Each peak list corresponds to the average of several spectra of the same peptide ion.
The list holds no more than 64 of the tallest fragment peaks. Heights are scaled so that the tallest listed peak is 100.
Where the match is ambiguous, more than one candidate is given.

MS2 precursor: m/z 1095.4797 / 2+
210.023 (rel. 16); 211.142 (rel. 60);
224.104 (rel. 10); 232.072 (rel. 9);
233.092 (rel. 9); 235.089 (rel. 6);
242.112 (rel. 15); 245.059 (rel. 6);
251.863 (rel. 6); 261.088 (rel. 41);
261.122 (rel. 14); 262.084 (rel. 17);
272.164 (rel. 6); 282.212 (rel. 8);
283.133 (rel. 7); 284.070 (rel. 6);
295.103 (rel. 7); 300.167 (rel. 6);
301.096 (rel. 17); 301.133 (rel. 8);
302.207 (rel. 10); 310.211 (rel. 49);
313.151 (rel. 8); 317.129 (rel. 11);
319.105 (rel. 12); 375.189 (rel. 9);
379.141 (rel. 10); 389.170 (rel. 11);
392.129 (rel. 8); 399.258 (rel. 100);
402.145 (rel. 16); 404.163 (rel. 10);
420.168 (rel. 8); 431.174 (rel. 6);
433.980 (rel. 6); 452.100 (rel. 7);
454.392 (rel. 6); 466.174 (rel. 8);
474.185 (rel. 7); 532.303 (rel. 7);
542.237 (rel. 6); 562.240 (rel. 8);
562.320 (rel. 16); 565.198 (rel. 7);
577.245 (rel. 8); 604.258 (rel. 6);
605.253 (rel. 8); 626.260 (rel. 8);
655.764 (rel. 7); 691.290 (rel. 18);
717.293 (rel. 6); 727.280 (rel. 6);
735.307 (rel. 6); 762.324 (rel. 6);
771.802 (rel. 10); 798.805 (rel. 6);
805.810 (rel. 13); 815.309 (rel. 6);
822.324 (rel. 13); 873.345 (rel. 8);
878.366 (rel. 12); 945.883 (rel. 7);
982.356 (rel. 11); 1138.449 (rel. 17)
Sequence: MEMGKNMC(+57.02)GVATC(+57.02)ASYPIVA 99%
Molecular formula: C90H148N24O29S5; Protein: Cysteine proteinase 2 (CCP2, Q10717); Location: 341-360; Order not shown by the fragments: M1-E2, G4-K5, G9-V10, C13-S15, I18-A20
Identified fragments: a2 (233.092), b2 (261.088), internal VAT (272.164), internal GKN (300.167), internal C(+57.02)AS-H2O (301.096), y3 (302.207), internal PIV (310.211), internal C(+57.02)GV (317.129), internal C(+57.02)AS (319.105), b3 (392.129), y4 (399.258), internal ATC(+57.02)A (404.163), y5 (562.320), b5 (577.245), b11++ (605.253), b12++ (655.764), b6 (691.290), b13-NH3++ (727.280), b15-H2O++ (805.810), b7 (822.324), b8 (982.356), b10 (1138.449)

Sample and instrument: Source species: Zea mays. The data were collected using CID fragmentation.